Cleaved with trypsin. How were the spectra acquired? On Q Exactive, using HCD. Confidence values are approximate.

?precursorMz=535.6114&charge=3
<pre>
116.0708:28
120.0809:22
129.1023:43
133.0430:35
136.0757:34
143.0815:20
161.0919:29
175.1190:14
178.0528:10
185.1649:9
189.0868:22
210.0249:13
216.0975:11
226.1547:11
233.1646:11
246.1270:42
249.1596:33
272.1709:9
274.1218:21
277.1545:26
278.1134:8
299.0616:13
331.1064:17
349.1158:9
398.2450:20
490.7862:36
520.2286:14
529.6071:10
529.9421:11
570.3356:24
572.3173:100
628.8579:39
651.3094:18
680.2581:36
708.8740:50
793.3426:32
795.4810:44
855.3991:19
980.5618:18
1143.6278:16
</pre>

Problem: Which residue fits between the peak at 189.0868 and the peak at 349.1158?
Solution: Difference 160.0290, in line with cysteine (C) with carbamidomethylation (residue mass 160.0306).

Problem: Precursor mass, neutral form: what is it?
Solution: 1603.812 Da, i.e. (m/z − 1.00728) × 3.

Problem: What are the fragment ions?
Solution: y11++ 572.32 | y13++ 708.87 | y7 795.48 | internal C[Carbamidomethyl]I-CO 246.13 | y12++ 628.86 | y10++ 490.79 | immonium C(cam) 133.04 | immonium Y 136.08 | a2 161.09 | y5-NH3++ 277.15 | y5 570.34 | b2 189.09 | internal C[Carbamidomethyl]I 274.12 | y7++ 398.25 | y10 980.56 | b3-H2O 331.11 | y11 1143.63 | y1 175.12 | precursor-H2O+++ 13C 529.94 | internal PK 226.15 | precursor-H2O+++ 529.61 | b3 349.12 | internal YGG 278.11

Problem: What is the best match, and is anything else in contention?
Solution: STC[Carbamidomethyl]IYGGAPKGPQIR - 0.99

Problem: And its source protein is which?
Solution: Probable ATP-dependent RNA helicase DDX5 (DDX5, P17844), residues 198 to 212; the same sequence is also encoded elsewhere (other genes: 1).

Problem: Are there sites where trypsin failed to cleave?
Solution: Missed cleavage count: 1; located after K10.

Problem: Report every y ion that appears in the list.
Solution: y1, y5, y7, y10, y11, y12 and y13.